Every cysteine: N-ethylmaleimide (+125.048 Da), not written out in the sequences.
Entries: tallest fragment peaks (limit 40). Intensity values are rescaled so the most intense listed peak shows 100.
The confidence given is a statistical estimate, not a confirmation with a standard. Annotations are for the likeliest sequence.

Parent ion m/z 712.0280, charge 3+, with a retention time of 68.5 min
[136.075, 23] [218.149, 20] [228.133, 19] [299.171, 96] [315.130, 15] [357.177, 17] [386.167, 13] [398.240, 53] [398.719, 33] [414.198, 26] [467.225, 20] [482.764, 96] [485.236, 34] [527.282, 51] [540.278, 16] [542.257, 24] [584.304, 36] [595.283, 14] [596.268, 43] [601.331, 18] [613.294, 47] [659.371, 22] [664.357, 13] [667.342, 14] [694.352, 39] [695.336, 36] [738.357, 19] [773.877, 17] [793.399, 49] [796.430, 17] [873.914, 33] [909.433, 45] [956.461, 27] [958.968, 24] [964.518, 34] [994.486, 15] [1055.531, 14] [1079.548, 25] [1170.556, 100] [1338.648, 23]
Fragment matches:
y2	218.149
y7	659.371
y8	796.430
y8²⁺	398.719
y10	964.518
y10²⁺	482.764
y11	1079.548
y11²⁺	540.278
b6	664.357
b7	793.399
b8	956.461
b9	1055.531
b10	1170.556
b12	1338.648
b13²⁺	738.357
b14²⁺	773.877
b16²⁺	873.914
b17²⁺	909.433
b18²⁺	958.968
b19²⁺	994.486
immonium Y	136.075
Likeliest peptide: RGFGFVEYVDPAHAAEAVAK [0.99]
Modifications: none
Share of listed intensity explained: 52%
Measured neutral mass: 2133.062 Da

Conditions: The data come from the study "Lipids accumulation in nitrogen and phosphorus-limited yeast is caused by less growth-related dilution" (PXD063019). Species in the dataset: Yarrowia lipolytica and Rhodotorula toruloides. Recorded for this sample: strain: IFO0880; material: cells; method: label-free data-dependent acquisition, Orbitrap Fusion Lumos. The peptides come from proteins digested with trypsin. The technique used to fragment the peptides was HCD.